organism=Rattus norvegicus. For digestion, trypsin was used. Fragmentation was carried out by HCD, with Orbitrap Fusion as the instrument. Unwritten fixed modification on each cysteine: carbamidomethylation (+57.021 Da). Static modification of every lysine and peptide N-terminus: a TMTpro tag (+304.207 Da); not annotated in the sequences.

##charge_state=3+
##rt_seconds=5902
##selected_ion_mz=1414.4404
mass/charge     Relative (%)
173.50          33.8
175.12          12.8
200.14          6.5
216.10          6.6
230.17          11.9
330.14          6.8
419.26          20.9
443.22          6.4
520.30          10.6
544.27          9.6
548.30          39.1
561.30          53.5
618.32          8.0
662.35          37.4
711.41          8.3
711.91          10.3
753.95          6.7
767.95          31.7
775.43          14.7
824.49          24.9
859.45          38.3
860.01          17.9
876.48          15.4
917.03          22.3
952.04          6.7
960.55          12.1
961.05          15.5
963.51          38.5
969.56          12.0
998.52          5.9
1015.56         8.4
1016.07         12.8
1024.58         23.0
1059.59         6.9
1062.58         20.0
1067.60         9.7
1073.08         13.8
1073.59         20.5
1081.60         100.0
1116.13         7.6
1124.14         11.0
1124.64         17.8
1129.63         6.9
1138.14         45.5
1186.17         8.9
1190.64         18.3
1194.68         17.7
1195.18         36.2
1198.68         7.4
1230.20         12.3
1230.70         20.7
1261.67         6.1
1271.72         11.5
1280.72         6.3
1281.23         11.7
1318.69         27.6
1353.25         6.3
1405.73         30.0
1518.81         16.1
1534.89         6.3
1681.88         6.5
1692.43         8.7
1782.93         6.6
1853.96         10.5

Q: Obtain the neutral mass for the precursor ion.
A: 4240.299 Da, i.e. (m/z − 1.00728) × 3.

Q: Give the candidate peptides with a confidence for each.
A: NEPVDRPPVLLIANSQNILATYLSGAQVSTITPTSTR
Est. probability: 0.99

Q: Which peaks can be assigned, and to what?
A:
m/z 175.12: y1
m/z 216.10: internal SQ
m/z 330.14: internal NSQ
m/z 419.26: b1
m/z 443.22: internal SQNI
m/z 520.30: a2
m/z 544.27: y5-NH3
m/z 548.30: b2
m/z 561.30: y5
m/z 662.35: y6
m/z 711.41: b10++
m/z 711.91: b10++ M+1
m/z 767.95: b11++
m/z 775.43: y7
m/z 824.49: b12++
m/z 859.45: b5
m/z 860.01: b13++
m/z 876.48: y8
m/z 917.03: b14++
m/z 952.04: b15-NH3++
m/z 960.55: b15++
m/z 961.05: b15++ M+1
m/z 963.51: y9
m/z 998.52: b6-NH3
m/z 1015.56: b6
m/z 1016.07: b16-NH3++
m/z 1024.58: b16++
m/z 1062.58: y10
m/z 1073.08: b17-NH3++
m/z 1073.59: b17-NH3++ M+1
m/z 1081.60: b17++
m/z 1129.63: b18-NH3++
m/z 1138.14: b18++
m/z 1186.17: b19-NH3++
m/z 1190.64: y11
m/z 1194.68: b19++
m/z 1195.18: b19++ M+1
m/z 1230.20: b20++
m/z 1230.70: b20++ M+1
m/z 1261.67: y12
m/z 1271.72: b21-H2O++
m/z 1280.72: b21++
m/z 1281.23: b21++ M+1
m/z 1318.69: y13
m/z 1353.25: b22-H2O++
m/z 1405.73: y14
m/z 1518.81: y15
m/z 1534.89: b11
m/z 1681.88: y16
m/z 1782.93: y17
m/z 1853.96: y18